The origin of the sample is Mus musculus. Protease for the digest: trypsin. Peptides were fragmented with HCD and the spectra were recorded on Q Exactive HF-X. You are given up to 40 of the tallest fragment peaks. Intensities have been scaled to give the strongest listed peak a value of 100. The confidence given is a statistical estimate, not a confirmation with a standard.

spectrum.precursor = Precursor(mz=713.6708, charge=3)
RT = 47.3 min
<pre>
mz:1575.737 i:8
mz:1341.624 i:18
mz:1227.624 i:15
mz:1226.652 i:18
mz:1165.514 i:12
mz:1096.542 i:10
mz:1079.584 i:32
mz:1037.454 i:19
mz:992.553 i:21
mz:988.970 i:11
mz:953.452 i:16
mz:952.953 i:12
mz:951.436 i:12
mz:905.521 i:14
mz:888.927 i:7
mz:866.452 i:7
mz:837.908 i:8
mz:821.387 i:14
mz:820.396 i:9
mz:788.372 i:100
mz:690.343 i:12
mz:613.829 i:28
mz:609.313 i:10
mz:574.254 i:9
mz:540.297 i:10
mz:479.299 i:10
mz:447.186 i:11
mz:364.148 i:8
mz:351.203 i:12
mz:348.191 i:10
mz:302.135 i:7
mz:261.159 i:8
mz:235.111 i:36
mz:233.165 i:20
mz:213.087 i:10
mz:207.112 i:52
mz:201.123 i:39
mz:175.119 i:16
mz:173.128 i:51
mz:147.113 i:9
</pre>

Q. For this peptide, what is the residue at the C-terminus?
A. Arginine, written R.

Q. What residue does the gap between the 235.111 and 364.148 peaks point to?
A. gap=129.037; residue=glutamate (E); residue mass=129.043

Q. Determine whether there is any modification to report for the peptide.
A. No, there is none to report.

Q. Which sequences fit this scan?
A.
- YAETVPHNMTEKEFWTR, probability 99%

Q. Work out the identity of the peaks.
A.
- 175.119: y1
- 207.112: a2
- 235.111: b2
- 302.135: internal AET
- 364.148: b3
- 447.186: b4-H2O
- 609.313: y4
- 788.372: y12²⁺
- 837.908: y13²⁺
- 866.452: y6
- 952.953: y15²⁺
- 953.452: y15²⁺ iso1
- 1096.542: y8
- 1341.624: y10
- 1575.737: y12
Further peaks fit a co-eluting peptide: SLFSSNGGVVKGFK, 2+, precursor 713.89. Ions: y1 147.113, b2 201.123, b3 348.191, y3 351.203, y4 479.299, y9 905.521, y10 992.553, y11 1079.584, y12 1226.652